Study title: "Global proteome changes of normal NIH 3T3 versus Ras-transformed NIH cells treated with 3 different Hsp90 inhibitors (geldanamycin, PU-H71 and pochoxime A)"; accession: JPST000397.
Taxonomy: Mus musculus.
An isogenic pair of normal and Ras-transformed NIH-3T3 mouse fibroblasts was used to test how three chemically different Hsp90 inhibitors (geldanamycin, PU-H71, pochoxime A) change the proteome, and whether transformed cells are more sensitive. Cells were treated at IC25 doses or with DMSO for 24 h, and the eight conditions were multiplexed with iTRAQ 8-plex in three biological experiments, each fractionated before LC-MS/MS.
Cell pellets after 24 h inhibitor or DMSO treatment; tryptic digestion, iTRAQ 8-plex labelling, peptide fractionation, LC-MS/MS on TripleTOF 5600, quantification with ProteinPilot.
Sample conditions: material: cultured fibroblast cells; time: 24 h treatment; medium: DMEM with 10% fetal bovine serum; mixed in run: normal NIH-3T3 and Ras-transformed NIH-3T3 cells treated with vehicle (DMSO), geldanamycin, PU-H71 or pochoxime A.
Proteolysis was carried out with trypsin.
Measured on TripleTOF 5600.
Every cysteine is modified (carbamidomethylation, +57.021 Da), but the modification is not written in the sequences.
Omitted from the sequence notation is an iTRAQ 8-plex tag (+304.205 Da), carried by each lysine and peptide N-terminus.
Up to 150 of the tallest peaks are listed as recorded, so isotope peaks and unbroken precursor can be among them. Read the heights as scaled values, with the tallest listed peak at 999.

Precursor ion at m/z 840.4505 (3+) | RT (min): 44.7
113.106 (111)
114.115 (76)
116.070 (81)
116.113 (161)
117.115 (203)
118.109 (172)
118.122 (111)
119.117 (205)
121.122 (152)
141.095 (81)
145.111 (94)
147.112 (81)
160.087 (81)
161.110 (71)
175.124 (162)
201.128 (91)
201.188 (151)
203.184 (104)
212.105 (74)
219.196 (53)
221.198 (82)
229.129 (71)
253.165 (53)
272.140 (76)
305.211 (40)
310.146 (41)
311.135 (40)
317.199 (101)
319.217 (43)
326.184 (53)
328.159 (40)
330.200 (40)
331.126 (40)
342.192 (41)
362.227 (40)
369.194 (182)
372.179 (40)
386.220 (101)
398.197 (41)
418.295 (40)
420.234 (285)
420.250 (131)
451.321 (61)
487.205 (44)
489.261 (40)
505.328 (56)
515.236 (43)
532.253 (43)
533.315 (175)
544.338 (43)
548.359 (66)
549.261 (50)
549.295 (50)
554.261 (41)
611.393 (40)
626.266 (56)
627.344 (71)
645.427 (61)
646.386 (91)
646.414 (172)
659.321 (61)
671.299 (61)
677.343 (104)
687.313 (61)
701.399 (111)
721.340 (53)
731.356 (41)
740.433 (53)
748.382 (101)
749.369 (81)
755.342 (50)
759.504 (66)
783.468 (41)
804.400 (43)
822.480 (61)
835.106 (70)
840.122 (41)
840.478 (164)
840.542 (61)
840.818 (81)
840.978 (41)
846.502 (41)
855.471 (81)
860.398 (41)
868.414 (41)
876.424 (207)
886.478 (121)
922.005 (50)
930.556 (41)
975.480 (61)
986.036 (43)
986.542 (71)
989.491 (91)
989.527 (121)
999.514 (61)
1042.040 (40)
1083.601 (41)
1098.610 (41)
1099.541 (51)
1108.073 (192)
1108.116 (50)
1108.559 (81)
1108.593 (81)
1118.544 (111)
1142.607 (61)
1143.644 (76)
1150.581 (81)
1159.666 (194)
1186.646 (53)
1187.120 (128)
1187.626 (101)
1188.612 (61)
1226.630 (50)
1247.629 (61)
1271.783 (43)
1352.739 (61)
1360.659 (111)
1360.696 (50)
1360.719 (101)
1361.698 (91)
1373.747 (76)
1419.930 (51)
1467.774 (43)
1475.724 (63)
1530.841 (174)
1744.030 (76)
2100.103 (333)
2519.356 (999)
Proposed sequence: DIILREDLEELQAQYPNR
Certainty: confident, 99%
Modified residues: only the fixed ones
Elemental formula: C103[13C]7H179N30[15N]O36
Monoisotopic mass: 2518.3334 Da
Share of listed intensity explained: 48%
Bonds covered: 14 of 17
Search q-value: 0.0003
Organism: Mus musculus
Precursor neutral mass: 2518.330 Da
Residues whose order the peaks leave open: R5-E6, P16-R18
Peak identities:
113.106	tag reporter
114.115	tag reporter
116.113	tag reporter
117.115	tag reporter
118.109	tag reporter
118.122	tag reporter
119.117	tag reporter
121.122	tag reporter
272.140	y2-17
305.211	tag ion
369.194	y3-17
372.179	LEE internal
386.220	y3
420.234	b1
487.205	EDLE internal
505.328	a2
532.253	y4-17
533.315	b2
646.414	b3
677.343	y5
701.399	b9^2+
731.356	y6-17
748.382	y6
759.504	b4
822.480	b11^2+
876.424	y7
886.478	b12^2+
922.005	b13^2+
986.036	b14^2+
986.542	b14^2+ M+1
989.527	y8
1042.040	y17-17^2+
1118.544	y9
1159.666	b7
1247.629	y10
1360.696	y11
1475.724	y12
1530.841	b10
2100.103	y17
2519.356	p